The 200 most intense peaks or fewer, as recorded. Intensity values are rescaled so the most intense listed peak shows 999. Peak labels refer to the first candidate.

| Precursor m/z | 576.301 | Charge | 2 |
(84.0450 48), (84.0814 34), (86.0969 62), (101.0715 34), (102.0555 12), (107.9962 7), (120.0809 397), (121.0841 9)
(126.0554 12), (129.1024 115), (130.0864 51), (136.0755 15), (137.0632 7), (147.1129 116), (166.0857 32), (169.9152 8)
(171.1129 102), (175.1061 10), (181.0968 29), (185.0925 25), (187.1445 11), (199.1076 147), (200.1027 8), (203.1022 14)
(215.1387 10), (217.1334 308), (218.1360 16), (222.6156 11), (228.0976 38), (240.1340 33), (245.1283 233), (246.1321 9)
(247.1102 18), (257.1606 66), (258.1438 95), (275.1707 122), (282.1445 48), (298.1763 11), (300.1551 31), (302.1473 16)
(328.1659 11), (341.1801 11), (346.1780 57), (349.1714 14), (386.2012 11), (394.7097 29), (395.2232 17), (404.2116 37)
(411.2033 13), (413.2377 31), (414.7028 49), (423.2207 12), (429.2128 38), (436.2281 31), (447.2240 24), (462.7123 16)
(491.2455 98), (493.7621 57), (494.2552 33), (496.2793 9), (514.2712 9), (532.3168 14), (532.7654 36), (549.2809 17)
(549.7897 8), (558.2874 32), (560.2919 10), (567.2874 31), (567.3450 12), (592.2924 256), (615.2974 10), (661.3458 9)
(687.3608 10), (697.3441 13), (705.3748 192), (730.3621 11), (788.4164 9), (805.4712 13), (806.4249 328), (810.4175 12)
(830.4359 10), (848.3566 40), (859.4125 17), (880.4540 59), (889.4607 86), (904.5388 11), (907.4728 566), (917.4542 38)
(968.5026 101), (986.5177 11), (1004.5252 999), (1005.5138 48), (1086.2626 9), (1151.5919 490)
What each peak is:
immonium E-H2O	84.05
immonium K-NH3	84.08
immonium L/I	86.10
immonium Q	101.07
immonium E	102.06
immonium F	120.08
immonium F iso1	121.08
y1-H2O	129.10
y1-NH3	130.09
y1	147.11
internal PT-CO	171.11
internal TT-CO	175.11
internal PT-H2O	181.10
internal TT-H2O	185.09
internal TL-CO	187.14
internal PT	199.11
internal TT	203.10
internal TL	215.14
a2	217.13
a2 iso1	218.14
b2	245.13
b2 iso1	246.13
y2-H2O	257.16
y2-NH3	258.14
y2	275.17
internal PTT-H2O	282.14
internal PTT	300.16
b3-H2O	328.17
b3	346.18
y3-H2O	386.20
y7-H2O++	394.71
y3	404.21
internal PTTL	413.24
b4-H2O	429.21
b4	447.22
y4	491.25
y9-H2O++	493.76
y9-NH3++	494.26
y5	592.29
y6-H2O	687.36
y6	705.37
y7-H2O	788.42
y7	806.42
b8-H2O	859.41
y8-H2O	889.46
y8	907.47
y9-H2O	986.52
y9	1004.53
precursor	1151.59
Peptide matches:
  FPTTLTSEQK [99%]
Calculated mass: 1150.5870 Da; Neutral mass: 1150.587 Da

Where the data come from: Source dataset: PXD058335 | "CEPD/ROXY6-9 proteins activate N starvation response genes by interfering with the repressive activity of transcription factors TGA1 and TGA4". organism=Arabidopsis thaliana. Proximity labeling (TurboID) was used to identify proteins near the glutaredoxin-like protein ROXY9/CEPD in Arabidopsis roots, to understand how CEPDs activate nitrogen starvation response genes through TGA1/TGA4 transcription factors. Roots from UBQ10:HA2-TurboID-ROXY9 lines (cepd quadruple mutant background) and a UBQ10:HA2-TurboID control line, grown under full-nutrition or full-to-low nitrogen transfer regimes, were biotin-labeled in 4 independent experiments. Recorded for this sample: strain: Col-0; material: root; treatment: biotin 150 µM, 1 h; extract: streptavidin pull-down of biotinylated proteins. Proteolysis: trypsin. Instrument used: Q Exactive HF. Fragment m/z values are singly charged equivalents where a charge could be assigned, and as recorded otherwise.